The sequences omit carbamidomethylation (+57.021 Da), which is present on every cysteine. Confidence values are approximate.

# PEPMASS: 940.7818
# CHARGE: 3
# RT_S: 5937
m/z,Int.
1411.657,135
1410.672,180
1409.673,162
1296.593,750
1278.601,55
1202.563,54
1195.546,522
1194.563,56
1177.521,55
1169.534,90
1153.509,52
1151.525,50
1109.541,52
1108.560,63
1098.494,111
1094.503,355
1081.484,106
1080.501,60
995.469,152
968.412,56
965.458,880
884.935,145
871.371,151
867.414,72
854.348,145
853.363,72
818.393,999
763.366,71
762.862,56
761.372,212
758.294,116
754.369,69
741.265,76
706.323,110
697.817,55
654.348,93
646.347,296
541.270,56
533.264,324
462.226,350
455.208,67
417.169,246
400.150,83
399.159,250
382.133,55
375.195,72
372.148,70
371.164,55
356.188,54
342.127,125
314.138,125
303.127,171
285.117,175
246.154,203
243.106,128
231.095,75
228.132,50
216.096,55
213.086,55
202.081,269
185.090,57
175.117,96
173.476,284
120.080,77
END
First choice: SNTNPDELGGLANQLTTEFGDLASEAR (99%)
Calculated monoisotopic mass: 2819.3210 Da
Precursor error: +0.9 ppm
Matched intensity: 78%
Bonds covered: 20 of 26
Fragment ions: imm F at 120.080 | y(1) at 175.117 | internal PD-CO at 185.090 | b(2) at 202.081 | internal PD at 213.086 | internal NT at 216.096 | internal LGG at 228.132 | internal TE at 231.095 | internal NQ at 243.106 | y(2) at 246.154 | b(3)-H2O at 285.117 | b(3) at 303.127 | internal PDE at 342.127 | internal NQL at 356.188 | y(3) at 375.195 | b(4)-H2O at 399.159 | b(4) at 417.169 | internal PDEL at 455.208 | y(4) at 462.226 | y(5) at 533.264 | y(6) at 646.347 | b(7)-NH3 at 741.265 | b(7) at 758.294 | y(7) at 761.372 | y(8) at 818.393 | b(8)-H2O at 853.363 | b(8)-NH3 at 854.348 | b(8) at 871.371 | y(9) at 965.458 | y(10) at 1094.503 | b(11) at 1098.494 | b(12)-H2O at 1151.525 | b(12) at 1169.534 | y(11) at 1195.546 | y(23)^2+ at 1202.563 | y(12) at 1296.593 | y(13) at 1409.673 | y(13) iso1 at 1410.672

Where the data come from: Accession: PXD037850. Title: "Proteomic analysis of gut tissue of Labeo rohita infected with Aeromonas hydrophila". The biological source of the sample is Labeo rohita. Conditions of this sample: material: intestine tissue; treatment: vehicle (PBS injection); time: 48 hours post infection. Protease used: trypsin. Fragmentation: HCD; instrument: Orbitrap Fusion.